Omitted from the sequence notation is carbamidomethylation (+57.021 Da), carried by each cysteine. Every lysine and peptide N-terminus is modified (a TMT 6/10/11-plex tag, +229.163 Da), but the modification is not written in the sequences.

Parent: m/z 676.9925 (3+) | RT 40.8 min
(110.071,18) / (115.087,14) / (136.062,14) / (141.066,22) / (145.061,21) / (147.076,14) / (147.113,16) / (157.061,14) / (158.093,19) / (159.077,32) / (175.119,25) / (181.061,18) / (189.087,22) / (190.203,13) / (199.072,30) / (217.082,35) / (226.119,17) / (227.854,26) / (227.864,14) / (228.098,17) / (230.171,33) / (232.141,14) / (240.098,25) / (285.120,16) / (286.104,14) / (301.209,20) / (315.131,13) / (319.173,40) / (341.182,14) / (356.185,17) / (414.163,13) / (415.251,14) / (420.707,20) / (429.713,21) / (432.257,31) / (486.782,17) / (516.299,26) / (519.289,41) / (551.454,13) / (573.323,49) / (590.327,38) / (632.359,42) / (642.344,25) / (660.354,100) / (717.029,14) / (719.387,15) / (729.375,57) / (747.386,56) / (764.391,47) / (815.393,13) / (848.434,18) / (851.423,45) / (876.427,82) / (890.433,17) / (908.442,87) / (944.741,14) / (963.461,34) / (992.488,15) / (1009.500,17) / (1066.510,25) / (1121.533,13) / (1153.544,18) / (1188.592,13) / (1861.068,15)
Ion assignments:
mz,ion
141.066,int(GT-18)
145.061,int(GS)
158.093,y1-17
159.077,int(GT)
175.119,y1
189.087,int(SE-28)
199.072,int(SE-18)
217.082,int(SE)
230.171,cleaved tag
232.141,y2
301.209,b1
319.173,y3
415.251,b3
432.257,y4
516.299,b4
519.289,y5
573.323,b5
590.327,y6
632.359,a6
642.344,b6-18
660.354,b6
719.387,a7
729.375,b7-18
747.386,b7
764.391,y8
848.434,a8
851.423,y9
876.427,b8
890.433,y10-18
908.442,y10
963.461,b9
1009.500,y11
1066.510,y12
1121.533,b11
1153.544,y13
Match: AGGTGSSESGTGSSSASISGR, 99%
Elemental formula: C75[13C]4H134N25[15N]O36 | Explained intensity: 72% | From protein: MIP18 family protein galla-1 (galla-1, Q9V968) | Protein positions: 33-53 | Organism: Drosophila melanogaster | Precursor neutral mass: 2027.956 Da | Order not shown by the fragments: none

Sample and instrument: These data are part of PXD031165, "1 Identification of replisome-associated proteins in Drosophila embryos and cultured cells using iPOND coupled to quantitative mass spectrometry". The origin of the sample is Drosophila melanogaster. Recorded for this sample: extract: iPOND streptavidin pull-down of EdU-labelled nascent chromatin; multiplexed conditions: EdU pulse and thymidine chase replicates. Digestion enzyme: trypsin. The fragments were produced by HCD.